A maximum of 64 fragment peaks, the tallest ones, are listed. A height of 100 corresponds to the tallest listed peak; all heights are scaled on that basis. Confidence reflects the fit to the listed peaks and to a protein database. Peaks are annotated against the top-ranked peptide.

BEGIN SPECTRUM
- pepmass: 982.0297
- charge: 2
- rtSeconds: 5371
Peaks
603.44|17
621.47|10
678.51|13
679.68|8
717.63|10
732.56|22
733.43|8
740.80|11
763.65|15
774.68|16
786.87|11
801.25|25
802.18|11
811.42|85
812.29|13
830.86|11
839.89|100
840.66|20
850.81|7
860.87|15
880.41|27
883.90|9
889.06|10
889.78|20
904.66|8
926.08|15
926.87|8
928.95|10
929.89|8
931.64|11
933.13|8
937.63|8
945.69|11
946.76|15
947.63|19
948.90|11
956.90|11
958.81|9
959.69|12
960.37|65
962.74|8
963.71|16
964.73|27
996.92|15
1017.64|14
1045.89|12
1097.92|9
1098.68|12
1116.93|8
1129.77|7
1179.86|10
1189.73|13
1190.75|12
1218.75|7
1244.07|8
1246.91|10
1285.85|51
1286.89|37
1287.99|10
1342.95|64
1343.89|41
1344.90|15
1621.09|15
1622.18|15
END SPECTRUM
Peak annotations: y7 (774.68); y8 (889.78); y9 (946.76); y10 (1045.89); y11 (1116.93); y13 (1342.95); y14(2+) (740.80); y16(2+) (839.89); b6 (621.47); b10 (1017.64); b12 (1189.73); b6-18 (603.44); b12 isotope (1190.75); y13 isotope (1343.89)
Plausible peptides:
#1 VSVPTHPEAVGDASLTVVK(cam) - 30%
#2 VSVPTHPEAVGD(cam)ASLTVVK - 25%
#3 another sequence or form - 45%
The doubt is over which residue is modified.
Precursor neutral mass: 1962.045 Da

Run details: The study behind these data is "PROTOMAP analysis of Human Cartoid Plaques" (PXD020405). Species of origin: Homo sapiens. Conditions of this sample: material: carotid atherosclerotic plaque tissue; clinical group: carotid atherosclerosis; method: SDS-PAGE in-gel tryptic digest, label-free LC-MS/MS; fraction: gel band 1. The digesting enzyme was trypsin. Fragmentation technique: CID. Fragment masses are of low resolution, good to about 0.5 m/z.